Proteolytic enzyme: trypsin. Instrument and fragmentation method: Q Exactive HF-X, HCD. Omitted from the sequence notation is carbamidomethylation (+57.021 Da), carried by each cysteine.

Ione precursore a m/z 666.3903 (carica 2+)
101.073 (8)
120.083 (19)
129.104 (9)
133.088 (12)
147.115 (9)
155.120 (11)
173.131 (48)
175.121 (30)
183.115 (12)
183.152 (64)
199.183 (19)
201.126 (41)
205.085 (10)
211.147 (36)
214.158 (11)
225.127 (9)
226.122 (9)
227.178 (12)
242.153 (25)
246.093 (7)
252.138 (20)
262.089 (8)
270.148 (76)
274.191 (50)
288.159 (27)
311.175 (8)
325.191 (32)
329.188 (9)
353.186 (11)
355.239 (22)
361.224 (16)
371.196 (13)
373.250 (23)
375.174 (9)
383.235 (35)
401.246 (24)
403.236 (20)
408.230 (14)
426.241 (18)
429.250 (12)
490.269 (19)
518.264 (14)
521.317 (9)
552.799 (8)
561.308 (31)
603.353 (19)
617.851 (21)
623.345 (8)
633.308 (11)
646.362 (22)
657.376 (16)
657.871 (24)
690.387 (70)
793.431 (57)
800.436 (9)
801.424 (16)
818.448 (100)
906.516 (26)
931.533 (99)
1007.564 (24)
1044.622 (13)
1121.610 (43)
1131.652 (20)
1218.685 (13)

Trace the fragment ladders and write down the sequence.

Precursor m/z 666.3903 at 2+ works out to 1330.766 Da neutral mass.

y series, C-terminal end first, starting from the mass of water plus a proton (19.018):
y1 175.121: +156.103 = R
y2 274.191: +99.070 = V
y3 361.224: +87.033 = S
y4 490.269: +129.045 = E
y5 603.353: +113.084 = L/I
y6 690.387: +87.034 = S
y7 818.448: +128.061 = Q
y8 931.533: +113.085 = L/I
y9 1044.622: +113.089 = L/I
y10 1131.652: +87.030 = S
y11 1218.685: +87.033 = S
Remaining mass between the last y ion and MH+: 113.09 = L/I

b ladder, read from the N-terminal end, beginning with a proton (1.007):
b2 201.126: +200.119 = possibly L/I + S, or T + V (order not shown)
b3 288.159: +87.033 = S
b4 401.246: +113.087 = L/I

Spectrum assigned to LSSIIQSLESVR (calc. 1330.746 Da). The steps do not tell L from I, so the letters chosen there are not shown by the ladders.

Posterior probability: 99%
What each peak is: 101.073 Q immonium; 173.131 a2; 175.121 y1; 183.115 b2-H2O; 199.183 internal II-CO; 201.126 b2; 214.158 internal IQ-CO; 227.178 internal II; 242.153 internal IQ; 270.148 b3-H2O; 274.191 y2; 288.159 b3; 311.175 internal IQS-H2O; 329.188 internal IQS; 355.239 internal IIQ; 361.224 y3; 373.250 a4; 383.235 b4-H2O; 401.246 b4; 490.269 y4; 603.353 y5; 657.871 parent-NH3^2+; 690.387 y6; 800.436 y7-H2O; 801.424 y7-NH3; 818.448 y7; 931.533 y8; 1044.622 y9; 1131.652 y10; 1218.685 y11